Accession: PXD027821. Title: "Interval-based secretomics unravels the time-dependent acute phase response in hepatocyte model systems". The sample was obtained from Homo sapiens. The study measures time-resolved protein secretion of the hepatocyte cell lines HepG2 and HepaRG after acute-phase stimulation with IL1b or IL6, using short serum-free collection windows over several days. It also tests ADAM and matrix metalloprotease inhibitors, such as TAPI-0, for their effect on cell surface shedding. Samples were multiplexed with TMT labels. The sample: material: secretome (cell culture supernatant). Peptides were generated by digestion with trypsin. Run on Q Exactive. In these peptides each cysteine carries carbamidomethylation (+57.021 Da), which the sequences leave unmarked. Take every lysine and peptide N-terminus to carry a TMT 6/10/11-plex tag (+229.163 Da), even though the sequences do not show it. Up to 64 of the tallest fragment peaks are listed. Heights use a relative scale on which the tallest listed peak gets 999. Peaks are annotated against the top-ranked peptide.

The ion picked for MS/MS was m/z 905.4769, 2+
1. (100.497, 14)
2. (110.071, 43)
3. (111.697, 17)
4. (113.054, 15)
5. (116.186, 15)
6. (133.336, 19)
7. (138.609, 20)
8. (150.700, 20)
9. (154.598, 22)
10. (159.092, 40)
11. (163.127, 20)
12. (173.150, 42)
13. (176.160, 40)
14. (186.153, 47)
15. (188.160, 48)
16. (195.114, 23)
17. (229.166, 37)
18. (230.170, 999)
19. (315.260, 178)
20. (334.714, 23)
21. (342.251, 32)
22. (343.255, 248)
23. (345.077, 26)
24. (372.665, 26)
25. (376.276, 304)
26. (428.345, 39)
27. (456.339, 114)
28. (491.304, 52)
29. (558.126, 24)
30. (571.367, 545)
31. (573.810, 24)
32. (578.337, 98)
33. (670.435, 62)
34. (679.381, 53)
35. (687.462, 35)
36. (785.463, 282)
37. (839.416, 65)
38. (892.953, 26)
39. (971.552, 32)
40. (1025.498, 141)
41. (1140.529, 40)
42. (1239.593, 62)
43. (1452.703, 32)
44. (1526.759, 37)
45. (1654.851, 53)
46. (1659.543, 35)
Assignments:
mz,ion
159.092,imm. W
230.170,whole tag
315.260,a1
343.255,b1
376.276,y1
428.345,a2
456.339,b2
491.304,y2
571.367,b3
578.337,y3
670.435,b4
679.381,y4
785.463,b5
839.416,y5
971.552,b6
1025.498,y6
1140.529,y7
1239.593,y8
Candidate: ILDVDWCTSDK
Confidence: 99%
Not ruled out: none in contention
PTMs: only the fixed ones | Formula: C74[13C]8H130N16[15N]2O25S | Precursor error: +0.5 ppm | Explained intensity: 80% | Bonds covered: 10 of 10 | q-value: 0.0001 | Source protein: WD repeat-containing protein 11 (WDR11, Q9BZH6) | Protein positions: 798-808 | Species: Homo sapiens | Observed mass: 1808.939 Da